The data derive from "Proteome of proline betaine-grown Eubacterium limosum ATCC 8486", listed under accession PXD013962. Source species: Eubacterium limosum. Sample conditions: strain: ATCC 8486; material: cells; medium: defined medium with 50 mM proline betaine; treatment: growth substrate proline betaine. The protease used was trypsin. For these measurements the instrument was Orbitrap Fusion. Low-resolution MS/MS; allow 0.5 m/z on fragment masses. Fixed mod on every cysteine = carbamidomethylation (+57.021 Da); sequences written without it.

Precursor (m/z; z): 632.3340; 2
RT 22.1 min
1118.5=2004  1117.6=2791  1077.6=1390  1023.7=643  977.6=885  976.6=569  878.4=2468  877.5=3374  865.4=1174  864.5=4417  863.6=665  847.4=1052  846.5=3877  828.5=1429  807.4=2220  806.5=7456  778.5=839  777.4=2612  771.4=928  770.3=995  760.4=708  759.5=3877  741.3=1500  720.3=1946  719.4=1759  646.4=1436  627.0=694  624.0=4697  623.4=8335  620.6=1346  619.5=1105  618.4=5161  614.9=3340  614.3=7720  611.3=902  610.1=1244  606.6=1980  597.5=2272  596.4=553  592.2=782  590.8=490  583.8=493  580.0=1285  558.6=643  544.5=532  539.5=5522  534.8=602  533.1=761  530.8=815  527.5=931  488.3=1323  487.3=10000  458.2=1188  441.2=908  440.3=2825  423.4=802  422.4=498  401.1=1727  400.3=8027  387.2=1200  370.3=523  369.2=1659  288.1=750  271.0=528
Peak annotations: 288.1 -> b3, 369.2 -> b4-H2O, 370.3 -> b4-H2O 13C, 387.2 -> b4, 400.3 -> y4, 401.1 -> y4 13C, 440.3 -> b5-H2O, 441.2 -> b5-H2O 13C, 458.2 -> b5, 487.3 -> y5, 488.3 -> y5 13C, 539.5 -> y11++, 618.4 -> y6, 619.5 -> y6 13C, 623.4 -> parent-H2O++, 646.4 -> b7, 719.4 -> y7, 759.5 -> b8-H2O, 777.4 -> b8, 778.5 -> b8 13C, 806.5 -> y8, 807.4 -> y8 13C, 846.5 -> b9-H2O, 847.4 -> b9-H2O 13C, 864.5 -> b9, 865.4 -> b9 13C, 877.5 -> y9, 976.6 -> y10, 1077.6 -> y11, 1117.6 -> b12, 1118.5 -> b12 13C
Putative peptide: SVTVASTMSPGVK - 0.99
Calculated mass: 1262.6540 Da | Error: -0.5 ppm | Backbone bonds with an ion: 9 of 12 | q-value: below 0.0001 | Source protein: Large ribosomal subunit protein uL1 (rplA, A0AAC9W2D1) | Position in protein: 211-223 | Taxon: Eubacterium limosum | Neutral mass: 1262.653 Da